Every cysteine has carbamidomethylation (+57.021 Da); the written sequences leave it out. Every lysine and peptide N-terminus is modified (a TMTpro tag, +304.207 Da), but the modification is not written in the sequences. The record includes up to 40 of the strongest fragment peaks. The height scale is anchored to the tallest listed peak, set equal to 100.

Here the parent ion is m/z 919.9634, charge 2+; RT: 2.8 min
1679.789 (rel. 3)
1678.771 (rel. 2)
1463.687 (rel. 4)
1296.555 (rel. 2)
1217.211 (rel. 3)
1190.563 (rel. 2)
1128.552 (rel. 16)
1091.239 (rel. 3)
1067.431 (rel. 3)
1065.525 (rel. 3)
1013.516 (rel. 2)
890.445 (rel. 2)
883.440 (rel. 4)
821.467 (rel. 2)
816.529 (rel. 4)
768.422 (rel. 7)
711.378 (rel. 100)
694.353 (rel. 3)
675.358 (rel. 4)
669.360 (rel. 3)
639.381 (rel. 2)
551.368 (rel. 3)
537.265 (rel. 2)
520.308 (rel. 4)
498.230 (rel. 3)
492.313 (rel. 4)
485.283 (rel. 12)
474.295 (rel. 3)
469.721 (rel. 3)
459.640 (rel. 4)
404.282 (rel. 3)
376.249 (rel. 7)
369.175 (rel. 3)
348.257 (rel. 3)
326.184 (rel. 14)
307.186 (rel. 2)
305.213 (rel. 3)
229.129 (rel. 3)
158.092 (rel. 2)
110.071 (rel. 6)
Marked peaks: 485.283 = y5+; 711.378 = y7+; 1463.687 = y15+; 376.249 = b1+; 520.308 = b3+; 768.422 = b5+; 1013.516 = b8+; 1128.552 = b9+; 158.092 = y1-NH3+; 229.129 = y2-NH3+; 326.184 = y3-NH3+; 694.353 = y7-NH3+; 348.257 = a1+; 492.313 = a3+; 369.175 = PEAA internal; 537.265 = PEAAPA internal; 305.213 = cleaved tag
Peptide matches:
- AGSFTGTSDPEAAPAR (prob. 0.90)
PTMs: only the fixed ones | Molecular formula: C72[13C]7H124N20[15N]2O28 | Theoretical neutral mass: 1837.9131 Da | Precursor mass error: -0.5 ppm | Explained intensity: 73% | Backbone bonds with an ion: 6 of 15 | Protein: Centrosomal protein of 170 kDa protein B (CEP170B, Q9Y4F5) | Position in protein: 1177-1192 | Measured neutral mass: 1837.912 Da

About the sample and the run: Sample source (organism): Homo sapiens. Sample conditions: run type: fraction series; material: spinal cord tissue; extract: high-pH reversed-phase peptide fraction; fraction: 54. Protease: trypsin. Spectra were recorded on Orbitrap Astral using HCD fragmentation.